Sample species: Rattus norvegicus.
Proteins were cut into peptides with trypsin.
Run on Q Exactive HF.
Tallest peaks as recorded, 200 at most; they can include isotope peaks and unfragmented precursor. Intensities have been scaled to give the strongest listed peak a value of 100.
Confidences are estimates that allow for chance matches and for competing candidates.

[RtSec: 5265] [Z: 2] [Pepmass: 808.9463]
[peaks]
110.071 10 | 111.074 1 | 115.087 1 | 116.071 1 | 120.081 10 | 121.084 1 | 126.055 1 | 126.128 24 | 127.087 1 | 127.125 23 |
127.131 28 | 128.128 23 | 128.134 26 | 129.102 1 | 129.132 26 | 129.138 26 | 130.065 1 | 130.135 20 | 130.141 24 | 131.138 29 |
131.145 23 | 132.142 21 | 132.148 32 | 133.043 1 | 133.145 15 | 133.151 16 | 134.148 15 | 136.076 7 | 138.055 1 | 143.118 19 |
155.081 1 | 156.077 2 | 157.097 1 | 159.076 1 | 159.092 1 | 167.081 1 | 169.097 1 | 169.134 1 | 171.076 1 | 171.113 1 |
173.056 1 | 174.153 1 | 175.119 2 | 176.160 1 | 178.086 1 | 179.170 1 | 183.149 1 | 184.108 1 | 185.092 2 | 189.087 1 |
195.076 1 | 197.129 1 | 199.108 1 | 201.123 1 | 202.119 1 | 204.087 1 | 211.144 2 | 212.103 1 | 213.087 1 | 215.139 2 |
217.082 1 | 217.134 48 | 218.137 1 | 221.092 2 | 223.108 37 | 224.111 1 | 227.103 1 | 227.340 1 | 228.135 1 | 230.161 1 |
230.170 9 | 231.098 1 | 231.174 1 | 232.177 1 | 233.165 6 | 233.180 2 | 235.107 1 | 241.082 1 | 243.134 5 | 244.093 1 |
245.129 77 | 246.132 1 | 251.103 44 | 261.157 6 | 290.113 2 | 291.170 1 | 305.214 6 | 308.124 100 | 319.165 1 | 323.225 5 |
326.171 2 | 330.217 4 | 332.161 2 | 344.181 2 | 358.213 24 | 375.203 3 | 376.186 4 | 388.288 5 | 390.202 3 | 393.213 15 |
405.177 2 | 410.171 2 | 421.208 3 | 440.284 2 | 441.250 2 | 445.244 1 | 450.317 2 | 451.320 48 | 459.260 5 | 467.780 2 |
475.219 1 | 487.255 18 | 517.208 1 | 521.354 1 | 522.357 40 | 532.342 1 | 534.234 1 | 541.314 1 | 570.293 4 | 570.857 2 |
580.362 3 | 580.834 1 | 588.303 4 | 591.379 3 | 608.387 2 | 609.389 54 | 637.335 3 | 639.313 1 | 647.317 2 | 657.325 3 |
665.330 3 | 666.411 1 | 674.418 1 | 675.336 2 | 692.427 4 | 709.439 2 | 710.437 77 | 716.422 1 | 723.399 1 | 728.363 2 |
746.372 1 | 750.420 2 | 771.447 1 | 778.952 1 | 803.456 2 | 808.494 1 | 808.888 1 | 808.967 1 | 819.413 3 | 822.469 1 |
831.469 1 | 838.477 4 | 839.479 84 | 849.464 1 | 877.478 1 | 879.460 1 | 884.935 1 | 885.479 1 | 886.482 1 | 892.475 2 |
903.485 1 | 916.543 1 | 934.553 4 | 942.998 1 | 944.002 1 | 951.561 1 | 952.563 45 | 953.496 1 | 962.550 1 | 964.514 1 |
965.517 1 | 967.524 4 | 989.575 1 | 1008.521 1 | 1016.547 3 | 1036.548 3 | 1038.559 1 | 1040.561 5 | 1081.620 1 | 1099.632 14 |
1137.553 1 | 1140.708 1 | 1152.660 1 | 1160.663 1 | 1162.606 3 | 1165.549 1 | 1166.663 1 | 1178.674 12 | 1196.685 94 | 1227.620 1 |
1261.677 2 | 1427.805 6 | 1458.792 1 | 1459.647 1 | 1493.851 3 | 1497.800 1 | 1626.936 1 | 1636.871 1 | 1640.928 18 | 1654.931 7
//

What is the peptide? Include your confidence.
SYGIPFIETSAK(+304.21)
Conf.: 99%

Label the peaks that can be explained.
120.081 = imm(F) | 121.084 = imm(F) 13C | 126.128 = reporter ion | 127.125 = reporter ion | 127.131 = reporter ion | 128.128 = reporter ion | 128.134 = reporter ion | 129.132 = reporter ion | 129.138 = reporter ion | 130.135 = reporter ion | 130.141 = reporter ion | 131.138 = reporter ion | 131.145 = reporter ion | 132.142 = reporter ion | 132.148 = reporter ion | 133.145 = reporter ion | 133.151 = reporter ion | 134.148 = reporter ion | 136.076 = imm(Y) | 143.118 = GI-CO internal | 159.076 = SA internal | 171.076 = TS-H2O internal | 171.113 = GI internal | 183.149 = IP-CO internal | 189.087 = TS internal | 211.144 = IP internal | 213.087 = ET-H2O internal | 215.139 = IE-CO internal | 217.134 = PF-CO internal | 218.137 = PF-CO internal 13C | 221.092 = YG internal | 223.108 = a2 | 224.111 = a2 13C | 231.098 = ET internal | 233.165 = FI-CO internal | 243.134 = IE internal | 245.129 = PF internal | 246.132 = PF internal 13C | 251.103 = b2 | 261.157 = FI internal | 290.113 = b3-H2O | 305.214 = intact tag | 308.124 = b3 | 326.171 = IET-H2O internal | 344.181 = IET internal | 358.213 = IPF internal | 390.202 = FIE internal | 393.213 = a4 | 421.208 = b4 | 451.320 = y1 | 467.780 = y6-H2O++ | 487.255 = PFIE internal | 522.357 = y2 | 541.314 = y7-H2O++ | 588.303 = PFIET internal | 591.379 = y3-H2O | 609.389 = y3 | 637.335 = a6 | 647.317 = b6-H2O | 665.330 = b6 | 675.336 = PFIETS internal | 692.427 = y4-H2O | 710.437 = y4 | 839.479 = y5 | 934.553 = y6-H2O | 952.563 = y6 | 1081.620 = y7-H2O | 1099.632 = y7 | 1178.674 = y8-H2O | 1196.685 = y8

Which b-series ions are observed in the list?
b2, b3, b4 and b6.

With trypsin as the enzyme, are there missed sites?
No missed cleavages.

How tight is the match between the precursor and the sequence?
-0.1 ppm, based on a calculated m/z of 808.9464.